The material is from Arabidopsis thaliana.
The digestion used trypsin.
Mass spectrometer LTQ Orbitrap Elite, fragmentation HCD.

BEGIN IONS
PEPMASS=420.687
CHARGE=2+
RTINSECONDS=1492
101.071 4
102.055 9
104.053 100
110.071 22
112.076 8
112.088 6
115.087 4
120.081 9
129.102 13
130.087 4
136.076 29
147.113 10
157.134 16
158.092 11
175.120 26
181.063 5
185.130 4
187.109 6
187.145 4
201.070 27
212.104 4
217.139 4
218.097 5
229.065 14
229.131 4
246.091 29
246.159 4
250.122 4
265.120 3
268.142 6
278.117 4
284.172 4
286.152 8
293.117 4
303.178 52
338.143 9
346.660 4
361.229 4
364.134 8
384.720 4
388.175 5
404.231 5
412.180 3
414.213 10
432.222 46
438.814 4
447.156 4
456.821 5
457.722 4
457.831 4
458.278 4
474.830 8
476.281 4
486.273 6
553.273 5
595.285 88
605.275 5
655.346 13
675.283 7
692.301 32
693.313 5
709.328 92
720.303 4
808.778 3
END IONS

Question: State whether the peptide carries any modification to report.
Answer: No, nothing to report.

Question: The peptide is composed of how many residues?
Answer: Its length is 7 residues.

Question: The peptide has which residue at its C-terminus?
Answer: It is arginine (R).

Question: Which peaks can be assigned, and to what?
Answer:
  175.120 y1 +R
  246.159 y2 +A
  303.178 y3 +G
  432.222 y4 +E
  595.285 y5 +Y
  709.328 y6 +N
  246.091 b2 +MN
  158.092 y1-NH3
  229.131 y2-NH3
  286.152 y3-NH3
  414.213 y4-H2O
  692.301 y6-NH3
  229.065 b2-NH3
  218.097 a2
  412.180 p-NH3++
  265.120 internal YE-CO
  293.117 internal YE
  102.055 imm(E)
  104.053 imm(M)
  112.088 imm(R-NH3)
  136.076 imm(Y)

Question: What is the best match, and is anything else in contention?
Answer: MNYEGAR (0.99)

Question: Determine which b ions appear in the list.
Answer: b2.

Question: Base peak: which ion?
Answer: It is imm(M) at m/z 104.053: the immonium ion of methionine.

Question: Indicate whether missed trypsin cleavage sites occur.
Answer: There are none.